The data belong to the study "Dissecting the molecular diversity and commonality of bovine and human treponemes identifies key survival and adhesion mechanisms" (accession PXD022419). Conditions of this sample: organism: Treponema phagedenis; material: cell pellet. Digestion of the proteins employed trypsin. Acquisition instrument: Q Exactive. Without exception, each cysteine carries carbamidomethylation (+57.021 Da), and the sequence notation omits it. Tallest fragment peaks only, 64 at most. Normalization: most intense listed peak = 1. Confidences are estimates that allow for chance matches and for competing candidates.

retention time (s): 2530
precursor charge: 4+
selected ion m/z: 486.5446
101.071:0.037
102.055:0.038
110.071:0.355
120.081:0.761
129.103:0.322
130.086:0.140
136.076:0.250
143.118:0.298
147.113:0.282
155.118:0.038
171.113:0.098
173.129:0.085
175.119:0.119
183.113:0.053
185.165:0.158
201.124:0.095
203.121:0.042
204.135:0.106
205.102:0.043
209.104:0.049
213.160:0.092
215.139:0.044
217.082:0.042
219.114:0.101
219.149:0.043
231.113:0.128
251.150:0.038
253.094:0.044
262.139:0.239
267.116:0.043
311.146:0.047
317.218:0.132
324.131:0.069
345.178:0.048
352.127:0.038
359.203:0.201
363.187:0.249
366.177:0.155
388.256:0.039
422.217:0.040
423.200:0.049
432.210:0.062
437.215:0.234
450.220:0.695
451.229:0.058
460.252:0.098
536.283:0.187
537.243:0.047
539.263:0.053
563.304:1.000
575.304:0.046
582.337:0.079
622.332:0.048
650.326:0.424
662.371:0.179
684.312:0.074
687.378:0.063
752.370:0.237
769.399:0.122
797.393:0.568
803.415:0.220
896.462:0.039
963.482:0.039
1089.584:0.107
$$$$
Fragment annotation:
mz,ion
175.119,y1 +R
359.203,y3 +PS
460.252,y4 +T
687.378,y6 +NL
213.160,b2 +VL
185.165,a2
102.055,imm. E
110.071,imm. H
Top candidate: VLLHRPGKELLNLTPSR (90%)
Mods: none
Elemental formula: C87H151N27O23
Bond coverage: 5 of 16
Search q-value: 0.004
Protein match: Arginine deiminase (arcA, A0AAE6IX00)
Residues: 16-32
Observed mass: 1942.149 Da
Likely interfering peptide: IDHAVNFVISTDK (3+), giving y1 147.113, y2 262.139, y3 363.187, b3 366.177, b4 437.215, y4 450.220, b5 536.283, y5 563.304, b6 650.326, y6 662.371, b7 797.393, b8 896.462